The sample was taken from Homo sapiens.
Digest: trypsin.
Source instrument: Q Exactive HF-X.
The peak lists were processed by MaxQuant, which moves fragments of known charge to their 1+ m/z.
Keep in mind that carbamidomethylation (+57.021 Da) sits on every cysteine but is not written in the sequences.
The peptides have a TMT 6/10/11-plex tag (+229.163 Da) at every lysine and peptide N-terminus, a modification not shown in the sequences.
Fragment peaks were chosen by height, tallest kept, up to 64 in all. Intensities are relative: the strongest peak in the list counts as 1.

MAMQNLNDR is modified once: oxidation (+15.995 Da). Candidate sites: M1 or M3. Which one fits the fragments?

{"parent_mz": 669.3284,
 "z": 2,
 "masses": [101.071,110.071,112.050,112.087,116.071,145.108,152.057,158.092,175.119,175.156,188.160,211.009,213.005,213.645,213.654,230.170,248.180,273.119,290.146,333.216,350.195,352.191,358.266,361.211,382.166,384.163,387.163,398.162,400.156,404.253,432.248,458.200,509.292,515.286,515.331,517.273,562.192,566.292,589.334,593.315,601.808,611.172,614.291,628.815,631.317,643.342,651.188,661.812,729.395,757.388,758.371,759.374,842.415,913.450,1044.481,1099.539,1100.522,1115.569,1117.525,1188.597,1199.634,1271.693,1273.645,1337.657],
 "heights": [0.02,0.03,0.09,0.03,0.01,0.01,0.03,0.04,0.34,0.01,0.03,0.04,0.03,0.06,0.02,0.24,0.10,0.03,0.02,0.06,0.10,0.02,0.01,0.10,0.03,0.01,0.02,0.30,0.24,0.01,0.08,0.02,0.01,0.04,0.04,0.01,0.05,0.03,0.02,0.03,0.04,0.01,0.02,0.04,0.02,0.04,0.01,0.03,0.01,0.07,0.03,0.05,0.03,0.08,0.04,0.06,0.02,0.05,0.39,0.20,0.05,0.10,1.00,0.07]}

A modification at M3 accounts for b(1) at 361.211 and b(2) at 432.248, whereas one at M1 does not. site: M3 | peptide: MAM[Oxidation]QNLNDR.

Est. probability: 99%
Identified fragments:
ion	m/z
y(1)	175.12
intact tag	230.17
b(1)	361.21
y(8)-64	913.45
b(2)	432.25
b(5)-64	757.39
prec	1337.66
a(1)	333.22
b(8)-64	1099.54
y(6)	759.37
b(3)-64	515.29
b(4)-64	643.34
y(1)-17	158.09
y(2)-17	273.12
y(7)-64	842.42
imm(R-17)	112.09
y(5)	631.32
y(3)-17	387.16
y(2)	290.15
y(5)-17	614.29
imm(Q)	101.07
a(2)	404.25
y(4)	517.27